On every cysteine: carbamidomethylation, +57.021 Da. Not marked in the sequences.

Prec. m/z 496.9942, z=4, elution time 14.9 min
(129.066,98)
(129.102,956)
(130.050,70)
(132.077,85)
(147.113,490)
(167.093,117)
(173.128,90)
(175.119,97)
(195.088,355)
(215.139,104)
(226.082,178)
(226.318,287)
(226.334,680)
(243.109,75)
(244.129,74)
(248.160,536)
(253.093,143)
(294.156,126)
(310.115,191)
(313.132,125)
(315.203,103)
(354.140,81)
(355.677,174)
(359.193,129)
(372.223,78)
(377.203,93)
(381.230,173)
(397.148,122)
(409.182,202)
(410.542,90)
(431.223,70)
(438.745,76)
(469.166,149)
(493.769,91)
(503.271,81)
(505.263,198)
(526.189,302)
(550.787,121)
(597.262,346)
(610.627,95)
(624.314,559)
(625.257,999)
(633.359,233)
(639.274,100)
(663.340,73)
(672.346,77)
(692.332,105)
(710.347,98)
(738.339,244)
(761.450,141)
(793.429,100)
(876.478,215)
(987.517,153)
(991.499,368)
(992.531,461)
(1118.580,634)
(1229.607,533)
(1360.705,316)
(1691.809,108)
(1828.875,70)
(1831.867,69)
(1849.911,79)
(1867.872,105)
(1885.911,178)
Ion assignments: b6 625.257, a2 129.102, y9 1118.580, y10²⁺ 624.314, y2 248.160, y10-H2O 1229.607, y1 147.113, int. GH 195.088, a6 597.262, y11 1360.705, b7 738.339, y5 633.359, y7 876.478, b4 409.182, y4 505.263, int. GHD 310.115, y6²⁺ 381.230, y8-NH3 987.517, int. HDSE 469.166, int. HD 253.093, y6 761.450, y3-H2O 359.193, b3 294.156, b6²⁺ 313.132, int. GHDS 397.148, y9-H2O²⁺ 550.787, int. GH-CO 167.093, y14 1691.809, y16-H2O 1867.872, a7 710.347, y3 377.203, y8-H2O²⁺ 493.769, y6-H2O²⁺ 372.223, y11-NH3²⁺ 672.346, y7²⁺ 438.745, int. NQ 243.109, y4-H2O²⁺ 244.129, y15 1828.875
Suggested sequence: VGHDSELENQDKKQETK, near certain
PTMs: none
Theoretical neutral mass: 1983.9498 Da
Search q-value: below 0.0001
Neutral mass: 1983.948 Da
Order taken from the database: V1-G2, S5-E6, N9-Q10

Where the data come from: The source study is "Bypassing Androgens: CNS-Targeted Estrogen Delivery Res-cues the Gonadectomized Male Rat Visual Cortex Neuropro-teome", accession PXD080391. Taxonomy: Rattus norvegicus. Sample conditions: strain: Brown Norway; material: visual cortex. Peptides were generated by digestion with trypsin. Acquisition instrument: Orbitrap Exploris 480.